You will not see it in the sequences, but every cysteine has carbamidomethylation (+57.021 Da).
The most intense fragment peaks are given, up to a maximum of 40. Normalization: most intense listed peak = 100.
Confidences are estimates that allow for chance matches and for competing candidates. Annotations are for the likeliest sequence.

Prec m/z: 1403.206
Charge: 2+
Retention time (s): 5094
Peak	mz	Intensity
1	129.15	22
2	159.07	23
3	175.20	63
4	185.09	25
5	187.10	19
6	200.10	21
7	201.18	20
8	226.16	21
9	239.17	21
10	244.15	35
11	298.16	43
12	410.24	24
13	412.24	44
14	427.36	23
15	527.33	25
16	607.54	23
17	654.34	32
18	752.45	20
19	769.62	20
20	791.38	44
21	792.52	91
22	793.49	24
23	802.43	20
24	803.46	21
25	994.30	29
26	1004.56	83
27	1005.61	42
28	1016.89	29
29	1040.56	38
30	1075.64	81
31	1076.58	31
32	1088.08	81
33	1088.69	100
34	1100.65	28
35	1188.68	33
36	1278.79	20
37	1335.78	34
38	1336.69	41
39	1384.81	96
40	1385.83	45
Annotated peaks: 607.54 (y5), 792.52 (y8 +GGA), 1004.56 (y10 +PD), 1075.64 (y11 +A), 1188.68 (y12 +I), 1384.81 (y14 +PV), 1088.08 (y21++), 752.45 (y15-H2O++), 185.09 (b2-H2O), 298.16 (b3-H2O), 175.20 (y1 or a2), 793.49 (y8 13C), 1005.61 (y10 13C), 1076.58 (y11 13C), 1385.83 (y14 13C)
Call: TTIAEDPQADLEHPVIAPDGGALAFTR (strong)
Chemical formula: C123H193N33O42 | Share of listed intensity explained: 51% | Source protein: Peptidase S9, prolyl oligopeptidase (MSMEG_4633, A0R158) | Position in protein: 241-267 | Species: Mycolicibacterium smegmatis | Measured neutral mass: 2804.397 Da

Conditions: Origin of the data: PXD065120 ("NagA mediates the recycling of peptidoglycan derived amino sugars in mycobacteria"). Sample species: Mycolicibacterium smegmatis. Recorded for this sample: material: whole cells; medium: Middlebrook 7H9; time: mid-exponential phase (OD600 0.8); genotype: wild type. Peptides were generated by digestion with trypsin. Measurements were performed with Orbitrap Fusion as the instrument. Fragment tolerance: 0.5 m/z.